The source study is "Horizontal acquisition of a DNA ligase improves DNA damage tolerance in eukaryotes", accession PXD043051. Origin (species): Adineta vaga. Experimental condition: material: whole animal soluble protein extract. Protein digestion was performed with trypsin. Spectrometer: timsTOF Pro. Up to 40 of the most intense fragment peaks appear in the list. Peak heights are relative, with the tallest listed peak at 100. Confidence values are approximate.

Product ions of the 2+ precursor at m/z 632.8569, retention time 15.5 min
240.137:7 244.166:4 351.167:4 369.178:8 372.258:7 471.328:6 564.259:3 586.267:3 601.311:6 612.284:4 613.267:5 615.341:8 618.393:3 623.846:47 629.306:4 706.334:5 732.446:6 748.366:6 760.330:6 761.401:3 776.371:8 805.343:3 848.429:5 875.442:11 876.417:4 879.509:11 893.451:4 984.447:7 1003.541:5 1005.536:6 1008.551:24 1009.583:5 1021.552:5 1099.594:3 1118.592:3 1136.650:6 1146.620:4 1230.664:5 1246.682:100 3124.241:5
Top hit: QKEFNFVKPK (confident)
Formula: C60H93N15O15
Calculated mass: 1263.6976 Da
Mass error: +1.3 ppm
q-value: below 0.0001
Precursor neutral mass: 1263.699 Da
Annotation: {"b2-NH3": 240.137, "y2": 244.166, "b3-NH3": 369.178, "y3": 372.258, "y4": 471.328, "y5": 618.393, "p-H2O(2+)": 623.846, "b5-H2O": 629.306, "y6": 732.446, "b6-H2O": 776.371, "b7-H2O": 875.442, "b7-NH3": 876.417, "y7": 879.509, "b7": 893.451, "b8-H2O": 1003.541, "y8": 1008.551, "b8": 1021.552, "b9": 1118.592, "y9": 1136.650}